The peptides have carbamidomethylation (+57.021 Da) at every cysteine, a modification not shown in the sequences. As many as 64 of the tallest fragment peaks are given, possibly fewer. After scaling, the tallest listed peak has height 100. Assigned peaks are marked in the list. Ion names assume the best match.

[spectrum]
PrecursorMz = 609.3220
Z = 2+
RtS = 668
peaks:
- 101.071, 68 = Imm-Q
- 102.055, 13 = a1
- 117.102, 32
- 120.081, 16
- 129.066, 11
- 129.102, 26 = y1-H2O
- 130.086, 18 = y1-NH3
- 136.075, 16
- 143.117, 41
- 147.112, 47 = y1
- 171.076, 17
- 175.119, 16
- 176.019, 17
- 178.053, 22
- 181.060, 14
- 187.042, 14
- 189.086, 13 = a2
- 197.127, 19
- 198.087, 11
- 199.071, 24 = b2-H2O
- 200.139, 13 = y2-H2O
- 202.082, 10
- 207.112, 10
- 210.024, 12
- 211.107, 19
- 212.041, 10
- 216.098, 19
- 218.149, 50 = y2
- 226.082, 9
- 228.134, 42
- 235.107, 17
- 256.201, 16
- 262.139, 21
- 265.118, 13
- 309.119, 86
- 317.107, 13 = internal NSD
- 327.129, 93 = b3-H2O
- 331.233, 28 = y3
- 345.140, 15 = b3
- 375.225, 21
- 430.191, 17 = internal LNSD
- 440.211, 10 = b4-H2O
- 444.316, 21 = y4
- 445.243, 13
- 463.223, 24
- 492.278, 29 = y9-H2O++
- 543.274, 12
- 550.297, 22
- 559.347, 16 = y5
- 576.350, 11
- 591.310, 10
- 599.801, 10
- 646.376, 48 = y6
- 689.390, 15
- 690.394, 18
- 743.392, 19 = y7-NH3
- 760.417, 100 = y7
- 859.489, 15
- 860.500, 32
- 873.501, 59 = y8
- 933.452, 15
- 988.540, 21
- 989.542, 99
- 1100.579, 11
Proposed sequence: ESQLNSDLLAK
Estimated confidence: 99%
Next best: n/a
Theoretical neutral mass: 1216.6299 Da | Bond coverage: 8 of 10 | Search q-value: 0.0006 | Protein match: ABC transporter G family member 2 (abcG2, Q9NGP5) | Taxon: Dictyostelium discoideum | Neutral mass: 1216.629 Da

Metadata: Organisms in this study: Dictyostelium discoideum and Salmonella enterica subsp. enterica serovar Typhimurium str. 14028S. Sample conditions: fraction: gel slice 1. The protease here was trypsin. Instrument: Q Exactive; fragmentation: HCD.